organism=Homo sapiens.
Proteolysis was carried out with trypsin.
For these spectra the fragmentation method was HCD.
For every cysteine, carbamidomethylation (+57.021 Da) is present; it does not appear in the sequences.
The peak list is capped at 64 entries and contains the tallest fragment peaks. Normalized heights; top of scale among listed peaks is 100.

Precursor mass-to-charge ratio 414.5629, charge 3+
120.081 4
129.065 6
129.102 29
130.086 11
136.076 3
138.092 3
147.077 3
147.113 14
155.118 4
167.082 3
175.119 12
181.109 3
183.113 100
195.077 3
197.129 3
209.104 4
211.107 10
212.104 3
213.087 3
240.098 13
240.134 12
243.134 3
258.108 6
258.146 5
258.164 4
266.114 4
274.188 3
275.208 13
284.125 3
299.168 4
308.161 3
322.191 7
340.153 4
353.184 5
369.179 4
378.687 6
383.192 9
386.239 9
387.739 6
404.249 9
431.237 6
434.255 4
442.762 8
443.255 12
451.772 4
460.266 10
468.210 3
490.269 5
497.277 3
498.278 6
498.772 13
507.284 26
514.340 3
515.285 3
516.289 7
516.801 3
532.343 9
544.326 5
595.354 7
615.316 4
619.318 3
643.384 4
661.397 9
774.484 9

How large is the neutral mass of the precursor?
1240.667 Da, i.e. (m/z − 1.00728) × 3.

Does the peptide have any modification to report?
Modified: yes (cyclisation to pyroglutamate on the N-terminus).

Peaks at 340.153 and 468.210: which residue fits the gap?
That is a gap of 128.057, so it matches glutamine (Q) (residue mass 128.059).

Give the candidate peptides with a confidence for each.
(pyro)-QVEQLEKEKK (99%)

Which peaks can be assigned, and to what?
{"y1-H2O": 129.10, "y1-NH3": 130.09, "y1": 147.11, "a2": 183.11, "b2": 211.11, "internal EQ-H2O": 240.10, "internal EK-H2O": 240.13, "internal LE": 243.13, "internal EQ": 258.11, "internal EK": 258.15, "y4-NH3²⁺": 258.16, "y2": 275.21, "y5-H2O²⁺": 322.19, "b3": 340.15, "y3-H2O": 386.24, "y6²⁺": 387.74, "y3": 404.25, "y7-H2O²⁺": 442.76, "y7-NH3²⁺": 443.26, "y7²⁺": 451.77, "b4": 468.21, "y8-H2O²⁺": 507.28, "y4-H2O": 514.34, "internal EKEK": 515.29, "y8²⁺": 516.29, "y4": 532.34, "y5-H2O": 643.38, "y5": 661.40, "y6": 774.48}

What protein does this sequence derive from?
Eukaryotic translation initiation factor 3 subunit A (EIF3A, Q14152), residues 673 to 682.

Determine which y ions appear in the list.
y1, y2, y3, y4, y5, y6, y7 and y8.

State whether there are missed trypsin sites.
The number of missed sites is 2: after K7 and K9.